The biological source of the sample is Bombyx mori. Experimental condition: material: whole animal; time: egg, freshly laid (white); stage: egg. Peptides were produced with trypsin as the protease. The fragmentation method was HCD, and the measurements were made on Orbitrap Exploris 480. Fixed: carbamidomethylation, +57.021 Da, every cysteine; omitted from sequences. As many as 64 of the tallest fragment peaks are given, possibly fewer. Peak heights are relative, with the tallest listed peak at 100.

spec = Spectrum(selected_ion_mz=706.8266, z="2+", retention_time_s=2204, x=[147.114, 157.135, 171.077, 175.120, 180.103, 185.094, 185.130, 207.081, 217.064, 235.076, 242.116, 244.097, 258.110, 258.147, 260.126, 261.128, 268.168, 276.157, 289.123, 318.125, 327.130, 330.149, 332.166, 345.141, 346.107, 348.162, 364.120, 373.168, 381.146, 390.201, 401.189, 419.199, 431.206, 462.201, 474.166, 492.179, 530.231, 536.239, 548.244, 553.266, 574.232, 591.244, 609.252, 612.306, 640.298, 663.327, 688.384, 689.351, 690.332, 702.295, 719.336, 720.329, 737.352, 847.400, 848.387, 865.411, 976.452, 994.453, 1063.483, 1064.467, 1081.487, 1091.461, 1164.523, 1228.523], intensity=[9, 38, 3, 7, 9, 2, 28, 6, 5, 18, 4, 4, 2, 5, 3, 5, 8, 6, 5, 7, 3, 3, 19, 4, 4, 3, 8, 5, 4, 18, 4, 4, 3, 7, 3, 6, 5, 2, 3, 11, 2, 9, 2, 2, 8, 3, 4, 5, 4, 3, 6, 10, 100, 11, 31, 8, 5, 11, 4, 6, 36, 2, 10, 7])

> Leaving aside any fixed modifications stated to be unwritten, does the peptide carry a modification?
Yes. Modification entry: oxidation on M3.

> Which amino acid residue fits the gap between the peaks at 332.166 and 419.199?
The interval measures 87.033 and matches serine (S), residue mass 87.032.

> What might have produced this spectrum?
ALM(+15.99)SEQPSYNEK [99%]

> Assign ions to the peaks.
147.11 y(1), 276.16 y(2), 390.20 y(3), 553.27 y(4), 640.30 y(5), 737.35 y(6), 865.41 y(7), 994.45 y(8), 1081.49 y(9), 1228.52 y(10), 185.13 b(2), 332.17 b(3), 419.20 b(4), 548.24 b(5), 258.15 y(2)-H2O, 536.24 y(4)-NH3, 719.34 y(6)-H2O, 720.33 y(6)-NH3, 847.40 y(7)-H2O, 848.39 y(7)-NH3, 976.45 y(8)-H2O, 1063.48 y(9)-H2O, 1064.47 y(9)-NH3, 1164.52 y(10)-CH4SO, 268.17 b(3)-CH4SO, 401.19 b(4)-H2O, 530.23 b(5)-H2O, 612.31 b(6)-CH4SO, 157.14 a(2), 185.09 internal-PS, 207.08 internal-M(+15.99)S-CO, 217.06 internal-M(+15.99)S-H2O, 235.08 internal-M(+15.99)S, 244.10 internal-NE, 258.11 internal-EQ, 261.13 internal-LM(+15.99), 327.13 internal-SEQ-H2O, 330.15 internal-LM(+15.99)S-H2O, 345.14 internal-SEQ, 346.11 internal-M(+15.99)SE-H2O, 348.16 internal-LM(+15.99)S, 364.12 internal-M(+15.99)SE, 462.20 internal-PSYN, 492.18 internal-M(+15.99)SEQ, 591.24 internal-PSYNE

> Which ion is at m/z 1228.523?
mz=1228.523; ion=y(10); description=the last 10 residues (MSEQPSYNEK), charge 1+

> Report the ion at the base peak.
Ion y(6) is the peak at m/z 737.352: the last 6 residues (PSYNEK), charge 1+.

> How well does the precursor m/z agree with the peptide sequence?
The m/z calculates to 706.8217, so the error is +6.9 ppm.

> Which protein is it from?
Egg-specific protein (693022, Q17219), residues 336 to 347.